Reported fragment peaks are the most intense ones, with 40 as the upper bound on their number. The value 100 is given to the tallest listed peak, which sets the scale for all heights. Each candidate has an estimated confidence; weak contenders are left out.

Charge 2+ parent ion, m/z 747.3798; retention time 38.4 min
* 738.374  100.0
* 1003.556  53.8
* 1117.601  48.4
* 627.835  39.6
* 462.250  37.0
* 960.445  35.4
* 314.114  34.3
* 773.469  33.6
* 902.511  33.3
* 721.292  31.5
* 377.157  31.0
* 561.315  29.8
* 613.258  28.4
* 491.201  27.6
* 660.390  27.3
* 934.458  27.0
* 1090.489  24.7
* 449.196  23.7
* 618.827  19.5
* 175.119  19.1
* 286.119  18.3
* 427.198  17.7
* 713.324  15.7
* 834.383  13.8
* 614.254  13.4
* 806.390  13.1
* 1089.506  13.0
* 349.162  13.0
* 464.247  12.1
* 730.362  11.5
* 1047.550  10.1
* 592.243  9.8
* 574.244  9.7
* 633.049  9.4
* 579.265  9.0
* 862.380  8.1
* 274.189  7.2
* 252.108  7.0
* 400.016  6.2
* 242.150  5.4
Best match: [-17.0265]-QQHNTELVVGMVR
How sure: 99%
Mods: cyclisation to pyroglutamate on the N-terminus
Molecular formula: C63H104N20O20S
Calculated monoisotopic mass: 1492.7456 Da
Matched intensity: 64%
Bonds covered: 10 of 12
Species: Arabidopsis thaliana
Observed mass: 1492.745 Da
Residues the ladder does not order: Q1-Q2, G10-M11
Peak annotations: 738.374: prec-H2O++, 1003.556: y9, 1117.601: y10, 627.835: y11++, 462.250: y4, 773.469: y7, 902.511: y8, 721.292: b6, 377.157: b3, 561.315: y5, 491.201: b4, 660.390: y6, 618.827: y11-H2O++, 175.119: y1, 834.383: b7, 349.162: a3, 592.243: b5, 574.244: b5-H2O, 274.189: y2, 252.108: int HN

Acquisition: The material is from Arabidopsis thaliana. Digest: trypsin.